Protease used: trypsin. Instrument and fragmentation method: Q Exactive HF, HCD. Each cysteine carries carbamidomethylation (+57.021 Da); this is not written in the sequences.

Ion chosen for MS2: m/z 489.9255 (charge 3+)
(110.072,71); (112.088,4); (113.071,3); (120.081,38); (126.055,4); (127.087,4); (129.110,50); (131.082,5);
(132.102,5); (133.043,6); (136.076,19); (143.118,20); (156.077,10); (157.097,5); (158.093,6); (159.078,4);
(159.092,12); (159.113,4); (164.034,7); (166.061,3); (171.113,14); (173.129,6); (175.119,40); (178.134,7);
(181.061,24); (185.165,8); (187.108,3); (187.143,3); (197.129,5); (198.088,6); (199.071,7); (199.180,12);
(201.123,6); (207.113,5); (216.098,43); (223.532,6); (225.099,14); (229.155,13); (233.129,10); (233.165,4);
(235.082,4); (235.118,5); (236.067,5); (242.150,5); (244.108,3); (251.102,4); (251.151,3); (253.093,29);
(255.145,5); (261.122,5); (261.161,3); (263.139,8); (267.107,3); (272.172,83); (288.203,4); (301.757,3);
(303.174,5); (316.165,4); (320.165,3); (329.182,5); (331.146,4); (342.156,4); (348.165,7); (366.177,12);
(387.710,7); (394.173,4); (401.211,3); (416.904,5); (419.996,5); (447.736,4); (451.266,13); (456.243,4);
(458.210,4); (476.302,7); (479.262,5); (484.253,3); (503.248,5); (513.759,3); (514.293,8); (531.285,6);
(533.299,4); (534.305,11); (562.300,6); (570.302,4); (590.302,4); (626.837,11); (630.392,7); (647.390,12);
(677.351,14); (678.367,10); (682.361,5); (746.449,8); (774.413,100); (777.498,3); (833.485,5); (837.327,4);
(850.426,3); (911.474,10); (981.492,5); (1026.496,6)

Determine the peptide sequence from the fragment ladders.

Precursor at m/z 489.9255 and 3+, hence neutral mass 1466.755 Da.

y series, C-terminal residue first, counted from water plus a proton (19.018):
y1 175.119: +156.101 = R
y2 272.172: +97.053 = P
y3 401.211: +129.039 = E
y4 514.293: +113.082 = L/I
y5 677.351: +163.058 = Y
y6 774.413: +97.062 = P
y7 911.474: +137.061 = H
y8 1026.496: +115.022 = D
MH+ minus the last y ion: 441.27 = a gap that this step does not resolve

b series, read from the N-terminus, starting from a proton (1.007):
b2 216.098: +215.091 = perhaps N + T, or Q + S (order unknown)
b3 329.182: +113.084 = L/I

The complement of y 1026.496 lies 113.09 from b 329.182: L/I

Together the steps give <215.091>LLDHPYLEPR, with each open stretch written as its mass. Each L may be isoleucine.

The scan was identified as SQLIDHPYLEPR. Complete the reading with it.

SQ accounts for the 215.091 gap (calc. 215.091).
Total: 1466.752 Da calculated, 1466.755 Da from the precursor.

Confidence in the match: 99%
Fragment assignments: imm. H at 110.072; imm. R-NH3 at 112.088; imm. Y at 136.076; y1-NH3 at 158.093; y1 at 175.119; b2-H2O at 198.088; b2-NH3 at 199.071; b2 at 216.098; internal DH-CO at 225.099; internal PY-CO at 233.129; internal HP at 235.118; internal QL at 242.150; internal DH at 253.093; y2-NH3 at 255.145; internal PY at 261.122; y2 at 272.172; b3 at 329.182; internal IDH at 366.177; y6²⁺ at 387.710; y3 at 401.211; y7-NH3²⁺ at 447.736; y7²⁺ at 456.243; internal LIDH at 479.262; precursor-NH3³⁺ at 484.253; internal PYLE at 503.248; y8²⁺ at 513.759; y4 at 514.293; y9²⁺ at 570.302; y10²⁺ at 626.837; y5 at 677.351; y11-NH3²⁺ at 682.361; y6 at 774.413; y7 at 911.474; y8 at 1026.496